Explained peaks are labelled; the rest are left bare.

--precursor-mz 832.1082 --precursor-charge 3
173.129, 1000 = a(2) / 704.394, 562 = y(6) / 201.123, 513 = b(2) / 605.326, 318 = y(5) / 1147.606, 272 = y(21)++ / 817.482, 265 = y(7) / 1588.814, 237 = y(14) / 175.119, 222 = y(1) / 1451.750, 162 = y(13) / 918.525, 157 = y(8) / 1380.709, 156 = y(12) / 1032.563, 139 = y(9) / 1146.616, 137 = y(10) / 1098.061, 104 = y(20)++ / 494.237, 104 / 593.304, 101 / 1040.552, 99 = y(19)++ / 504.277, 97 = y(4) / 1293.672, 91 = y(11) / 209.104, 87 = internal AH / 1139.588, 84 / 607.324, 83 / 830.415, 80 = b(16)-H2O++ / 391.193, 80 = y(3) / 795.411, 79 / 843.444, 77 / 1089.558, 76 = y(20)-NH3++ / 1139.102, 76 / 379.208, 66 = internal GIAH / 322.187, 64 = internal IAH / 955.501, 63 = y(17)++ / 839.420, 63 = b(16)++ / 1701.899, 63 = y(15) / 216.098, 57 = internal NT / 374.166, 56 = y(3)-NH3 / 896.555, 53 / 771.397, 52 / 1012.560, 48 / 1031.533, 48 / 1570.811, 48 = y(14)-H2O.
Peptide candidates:
1) TVVDGIAHIHASFNNTIVTITDR (99%)
Formula: C109H176N32O35
Calculated mass: 2493.2976 Da
Error: +2.1 ppm
Matched intensity: 87%
Bond coverage: 18 of 22
Neutral mass: 2493.303 Da
Order taken from the database: T1-V2, G5-I6, A7-H8, T21-D22

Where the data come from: Peptides were generated by digestion with trypsin. Instrument of acquisition: Q Exactive.